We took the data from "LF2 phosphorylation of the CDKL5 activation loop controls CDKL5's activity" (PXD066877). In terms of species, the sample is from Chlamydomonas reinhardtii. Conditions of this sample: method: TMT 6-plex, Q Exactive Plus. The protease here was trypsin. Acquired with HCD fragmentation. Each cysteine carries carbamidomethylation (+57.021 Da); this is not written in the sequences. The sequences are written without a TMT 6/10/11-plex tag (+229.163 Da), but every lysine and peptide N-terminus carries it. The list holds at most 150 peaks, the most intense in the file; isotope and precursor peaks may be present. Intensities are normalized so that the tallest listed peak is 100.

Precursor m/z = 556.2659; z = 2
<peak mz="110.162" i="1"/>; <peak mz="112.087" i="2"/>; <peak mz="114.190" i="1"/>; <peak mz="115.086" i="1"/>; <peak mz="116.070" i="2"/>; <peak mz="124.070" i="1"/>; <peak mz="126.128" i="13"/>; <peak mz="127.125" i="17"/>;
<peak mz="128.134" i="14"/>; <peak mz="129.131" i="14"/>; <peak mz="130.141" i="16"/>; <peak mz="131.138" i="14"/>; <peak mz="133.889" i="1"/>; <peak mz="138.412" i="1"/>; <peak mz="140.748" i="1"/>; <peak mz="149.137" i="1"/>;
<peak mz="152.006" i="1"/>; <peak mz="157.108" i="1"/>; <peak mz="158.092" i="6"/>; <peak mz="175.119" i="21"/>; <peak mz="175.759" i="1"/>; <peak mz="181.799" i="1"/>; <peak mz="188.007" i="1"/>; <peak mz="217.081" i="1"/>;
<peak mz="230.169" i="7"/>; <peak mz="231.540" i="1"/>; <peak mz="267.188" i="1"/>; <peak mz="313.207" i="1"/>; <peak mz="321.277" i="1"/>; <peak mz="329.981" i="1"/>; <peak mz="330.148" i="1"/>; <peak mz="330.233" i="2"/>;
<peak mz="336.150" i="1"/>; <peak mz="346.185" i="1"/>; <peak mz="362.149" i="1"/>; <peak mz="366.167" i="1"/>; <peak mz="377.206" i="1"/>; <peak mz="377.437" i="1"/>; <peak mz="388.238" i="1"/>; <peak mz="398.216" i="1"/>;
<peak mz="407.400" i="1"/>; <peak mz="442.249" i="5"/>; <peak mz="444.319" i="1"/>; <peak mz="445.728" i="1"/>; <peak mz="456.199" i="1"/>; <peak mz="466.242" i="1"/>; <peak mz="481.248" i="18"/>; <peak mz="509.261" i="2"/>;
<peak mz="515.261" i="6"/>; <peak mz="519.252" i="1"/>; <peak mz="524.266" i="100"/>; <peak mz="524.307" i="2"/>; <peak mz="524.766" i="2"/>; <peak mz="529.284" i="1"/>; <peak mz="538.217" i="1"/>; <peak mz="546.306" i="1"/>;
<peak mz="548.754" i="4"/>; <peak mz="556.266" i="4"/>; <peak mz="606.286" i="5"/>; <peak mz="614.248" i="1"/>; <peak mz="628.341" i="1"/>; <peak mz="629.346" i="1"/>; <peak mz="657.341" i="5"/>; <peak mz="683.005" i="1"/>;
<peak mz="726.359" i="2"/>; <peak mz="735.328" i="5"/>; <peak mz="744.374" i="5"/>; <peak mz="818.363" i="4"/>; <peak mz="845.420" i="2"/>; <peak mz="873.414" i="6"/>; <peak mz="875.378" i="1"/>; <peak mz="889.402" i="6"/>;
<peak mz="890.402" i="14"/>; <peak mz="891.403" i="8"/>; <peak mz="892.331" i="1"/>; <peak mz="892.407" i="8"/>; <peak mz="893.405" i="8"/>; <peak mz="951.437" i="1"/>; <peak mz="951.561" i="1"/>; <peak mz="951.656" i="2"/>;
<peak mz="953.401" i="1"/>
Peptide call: M[Oxidation]ESQSER
Estimated probability: 90%
Modifications: oxidation on M1 | Monoisotopic mass: 1110.5178 Da | Precursor error: -0.5 ppm | Share of listed intensity explained: 66% | Cleavages seen: 4 of 6 | Organism: Chlamydomonas reinhardtii | Order not fixed by the main ion series: Q4-E6
Ion assignments:
175.119 → y1+
519.252 → y4+
606.286 → y5+
735.328 → y6+
377.206 → b1+
157.108 → y1-H2O+
158.092 → y1-NH3+
442.249 → b2-CH4SO+
529.284 → b3-CH4SO+
657.341 → b4-CH4SO+
744.374 → b5-CH4SO+
873.414 → b6-CH4SO+
524.266 → p-CH4SO++
556.266 → p++
112.087 → imm(R-NH3)
230.169 → whole tag
126.128 → reporter ion
127.125 → reporter ion
128.134 → reporter ion
129.131 → reporter ion
130.141 → reporter ion
131.138 → reporter ion
524.766 → p-CH4SO++ isotope